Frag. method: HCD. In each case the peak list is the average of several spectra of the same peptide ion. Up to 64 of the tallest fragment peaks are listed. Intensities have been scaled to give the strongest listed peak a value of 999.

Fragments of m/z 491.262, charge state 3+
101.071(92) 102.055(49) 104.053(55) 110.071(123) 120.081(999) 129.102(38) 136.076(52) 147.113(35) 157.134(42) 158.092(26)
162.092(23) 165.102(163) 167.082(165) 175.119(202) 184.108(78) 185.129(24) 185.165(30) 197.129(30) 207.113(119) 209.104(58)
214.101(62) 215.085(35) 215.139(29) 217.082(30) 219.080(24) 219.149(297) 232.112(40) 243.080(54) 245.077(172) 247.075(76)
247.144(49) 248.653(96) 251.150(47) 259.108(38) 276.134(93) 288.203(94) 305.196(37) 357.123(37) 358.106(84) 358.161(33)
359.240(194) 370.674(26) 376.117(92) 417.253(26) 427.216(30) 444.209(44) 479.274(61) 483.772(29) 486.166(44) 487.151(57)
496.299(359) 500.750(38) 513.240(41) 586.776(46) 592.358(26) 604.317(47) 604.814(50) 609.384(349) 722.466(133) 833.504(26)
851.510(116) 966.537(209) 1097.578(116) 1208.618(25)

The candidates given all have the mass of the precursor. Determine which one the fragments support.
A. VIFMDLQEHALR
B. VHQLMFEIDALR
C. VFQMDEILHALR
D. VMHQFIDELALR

C fits best. Looking at matched b and y ions, we get 5 for A, 3 for B, 13 for C and 4 for D.

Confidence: confident, 99%
Peak assignments: 101.071 is immonium Q; 102.055 is immonium E; 104.053 is immonium M; 110.071 is immonium H; 120.081 is immonium F; 157.134 is int(AL-CO); 158.092 is y1-NH3; 175.119 is y1; 185.129 is int(AL); 209.104 is int(HA); 217.082 is int(DE-CO); 219.080 is int(MD-CO); 219.149 is a2; 245.077 is int(DE); 247.075 is int(MD); 247.144 is b2; 248.653 is y4++; 251.150 is int(LH); 276.134 is int(FQ); 288.203 is y2; 305.196 is y5++; 358.106 is int(MDE-H2O); 358.161 is int(DEI); 359.240 is y3; 376.117 is int(MDE); 417.253 is y7-H2O++; 479.274 is y4-NH3; 483.772 is y8++; 496.299 is y4; 592.358 is y5-NH3; 604.317 is y10-H2O++; 604.814 is y10-NH3++; 609.384 is y5; 722.466 is y6; 833.504 is y7-H2O; 851.510 is y7; 966.537 is y8; 1097.578 is y9; 1208.618 is y10-NH3